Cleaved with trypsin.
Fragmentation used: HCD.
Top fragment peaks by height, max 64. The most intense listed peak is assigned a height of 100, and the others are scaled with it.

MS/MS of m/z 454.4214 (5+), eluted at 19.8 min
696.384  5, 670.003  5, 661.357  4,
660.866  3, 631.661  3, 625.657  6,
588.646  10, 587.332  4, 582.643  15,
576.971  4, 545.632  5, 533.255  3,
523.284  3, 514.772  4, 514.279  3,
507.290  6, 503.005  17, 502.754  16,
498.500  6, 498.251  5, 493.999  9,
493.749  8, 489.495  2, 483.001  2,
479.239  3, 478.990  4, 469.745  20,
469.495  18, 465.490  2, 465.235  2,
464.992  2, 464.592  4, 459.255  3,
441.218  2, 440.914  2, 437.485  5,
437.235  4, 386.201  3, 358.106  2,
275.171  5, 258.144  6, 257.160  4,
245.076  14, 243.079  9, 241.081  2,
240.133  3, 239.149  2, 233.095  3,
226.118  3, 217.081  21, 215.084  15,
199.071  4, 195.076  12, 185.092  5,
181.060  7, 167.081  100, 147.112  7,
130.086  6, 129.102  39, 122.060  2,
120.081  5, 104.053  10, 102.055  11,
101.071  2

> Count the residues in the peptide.
It contains 18 residues.

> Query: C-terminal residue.
K, lysine.

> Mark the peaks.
{"101.071": "immonium Q", "102.055": "a1", "104.053": "immonium M", "120.081": "immonium F", "129.102": "y1-H2O", "130.086": "y1-NH3", "147.112": "y1", "233.095": "a2", "243.079": "b2-H2O", "257.160": "y2-H2O", "258.144": "y2-NH3", "275.171": "y2", "358.106": "b3-H2O", "386.201": "y3-H2O", "440.914": "y10+++", "459.255": "y7++", "464.592": "y11+++", "507.290": "y12+++", "514.279": "y8-H2O++", "514.772": "y8-NH3++", "523.284": "y8++", "533.255": "y4", "545.632": "y13+++", "587.332": "y9++", "588.646": "y14+++", "631.661": "y15+++", "660.866": "y10++", "661.357": "y5", "670.003": "y16+++", "696.384": "y11++"}

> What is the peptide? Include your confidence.
EMDEEDKAFKQKQKEEQK (99%)

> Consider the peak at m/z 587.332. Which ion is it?
The ion observed at m/z 587.332 is y9++. It represents the last 9 residues (KQKQKEEQK), charge 2+.

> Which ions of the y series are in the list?
y1, y2, y4, y5, y7, y8, y9, y10, y11, y12, y13, y14, y15 and y16.

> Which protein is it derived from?
Translation machinery-associated protein 7 (TMA7, Q9Y2S6), residues 21 to 38.